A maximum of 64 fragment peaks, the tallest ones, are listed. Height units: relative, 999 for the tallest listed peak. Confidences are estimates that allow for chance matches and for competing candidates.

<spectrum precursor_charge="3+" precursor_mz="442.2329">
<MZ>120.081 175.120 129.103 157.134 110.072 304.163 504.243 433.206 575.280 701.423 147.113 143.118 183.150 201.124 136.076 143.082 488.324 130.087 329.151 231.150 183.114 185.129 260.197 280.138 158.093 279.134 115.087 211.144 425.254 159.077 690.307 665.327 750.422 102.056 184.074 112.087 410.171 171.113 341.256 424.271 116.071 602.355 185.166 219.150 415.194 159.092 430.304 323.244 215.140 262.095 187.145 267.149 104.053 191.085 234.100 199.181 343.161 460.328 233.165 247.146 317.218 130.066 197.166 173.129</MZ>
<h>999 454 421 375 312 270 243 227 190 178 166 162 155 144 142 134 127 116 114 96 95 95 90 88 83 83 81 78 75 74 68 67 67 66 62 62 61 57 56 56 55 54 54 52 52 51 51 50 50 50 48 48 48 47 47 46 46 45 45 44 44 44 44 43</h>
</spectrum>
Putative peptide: KIVFFDAAEER - 0.99
Chemical formula: C61H93N15O18
Theoretical neutral mass: 1323.6823 Da
From protein: U3 small nucleolar RNA-associated protein 11 (NCU03133, Q7SDV7)
Residues: 177-187
Species: Neurospora crassa
Residues the ladder does not order: K1-V3
Peaks accounted for: y1 at 175.120; y2 at 304.163; y3 at 433.206; y4 at 504.243; y5 at 575.280; y6 at 690.307; b3 at 341.256; b4 at 488.324; b6 at 750.422; y1-NH3 at 158.093; y3-H2O at 415.194; b3-H2O at 323.244; a4 at 460.328; internal FFD at 410.171; immonium E at 102.056; immonium R-NH3 at 112.087; immonium F at 120.081

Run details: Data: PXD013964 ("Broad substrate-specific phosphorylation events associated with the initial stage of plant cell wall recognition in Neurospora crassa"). Sampled organism(s): Neurospora crassa. Sample conditions: strain: FGSC 2489; genotype: wild type; medium: Vogel's salts, pre-grown on 2% sucrose; treatment: D-xylose; dose: 2 mM; time: 2 minute. Protease: trypsin. Spectrometer: Q Exactive.